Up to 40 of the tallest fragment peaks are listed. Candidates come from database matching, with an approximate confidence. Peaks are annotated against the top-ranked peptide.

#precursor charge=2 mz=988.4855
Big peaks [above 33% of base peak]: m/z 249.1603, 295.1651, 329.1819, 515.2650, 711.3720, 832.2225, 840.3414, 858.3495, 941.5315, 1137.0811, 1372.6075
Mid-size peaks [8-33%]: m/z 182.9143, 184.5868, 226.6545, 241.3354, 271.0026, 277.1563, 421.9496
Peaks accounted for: 295.1651 [y2 +YL], 329.1819 [b3 +SLQ], 515.2650 [b4 +W], 711.3720 [b6 +PV], 1372.6075 [b13], 277.1563 [y2-H2O]
Likeliest peptide: SLQWPVAEDGSDSPVLYL 90%
Formula: C90H134N20O30
Calculated monoisotopic mass: 1974.9575 Da
Mass error: -0.5 ppm
Bond coverage: 5 of 17
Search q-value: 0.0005
Source protein: Putative formate dehydrogenase (FEAC_13830, A0A0D8FUU6)
Residues: 775-792
Protein's organism: Ferrimicrobium acidiphilum
Peptide ends: one end was not made by the enzyme

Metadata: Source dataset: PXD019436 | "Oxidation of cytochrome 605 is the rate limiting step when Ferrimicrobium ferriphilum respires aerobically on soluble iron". Sample from Ferrimicrobium acidiphilum DSM 19497. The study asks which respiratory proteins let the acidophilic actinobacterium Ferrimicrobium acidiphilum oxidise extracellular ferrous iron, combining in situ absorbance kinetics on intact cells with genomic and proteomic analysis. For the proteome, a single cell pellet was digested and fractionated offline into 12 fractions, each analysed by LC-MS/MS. Sample conditions: strain: DSM 19497; material: cells. Protein digestion was performed with trypsin. Instrument: Orbitrap Fusion, HCD.